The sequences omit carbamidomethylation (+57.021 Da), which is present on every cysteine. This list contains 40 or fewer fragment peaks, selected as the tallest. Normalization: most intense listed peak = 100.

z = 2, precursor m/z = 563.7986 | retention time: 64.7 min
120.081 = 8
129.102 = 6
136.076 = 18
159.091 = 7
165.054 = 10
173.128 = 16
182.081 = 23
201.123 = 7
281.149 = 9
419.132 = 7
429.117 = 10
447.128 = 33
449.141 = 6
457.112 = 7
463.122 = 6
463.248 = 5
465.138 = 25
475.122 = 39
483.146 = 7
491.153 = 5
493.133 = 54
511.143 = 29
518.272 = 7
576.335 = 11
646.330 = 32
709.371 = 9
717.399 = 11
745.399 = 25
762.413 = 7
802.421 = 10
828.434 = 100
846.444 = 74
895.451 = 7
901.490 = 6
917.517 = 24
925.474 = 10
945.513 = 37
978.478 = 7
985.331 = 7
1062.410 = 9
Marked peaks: {"y1 +Y": 182.081, "y2 +V": 281.149, "b4": 518.272, "b5 +Q": 646.330, "b6 +V": 745.399, "b7 +T": 846.444, "b8 +V": 945.513, "b7-H2O": 828.434, "a6": 717.399, "a8": 917.517, "internal-VT-CO": 173.128, "internal-VT": 201.123, "imm. F": 120.081, "imm. Y": 136.076}
Proposed peptide: VRFDQVTVY
Probability: 99%
Lower-ranked matches: none
Mods: none
Elemental formula: C52H79N13O15
Calculated mass: 1125.5819 Da
Error: +0.7 ppm
From protein: Cysteine/serine-rich nuclear protein 2 (CSRNP2, Q9H175)
Organism: Homo sapiens

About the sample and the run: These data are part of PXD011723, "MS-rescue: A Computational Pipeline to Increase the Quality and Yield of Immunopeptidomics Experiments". Sample: Homo sapiens. The sample: strain: Jurkat; material: cells; health: T-cell acute lymphoblastic leukemia; treatment: lysis with sodium deoxycholate; dose: 0.25% (w/v); extract: HLA class I immunoprecipitation (W6/32); fraction: pooled even fractions. Digestion protocol: none (no protease). MS instrument: Orbitrap Fusion Lumos.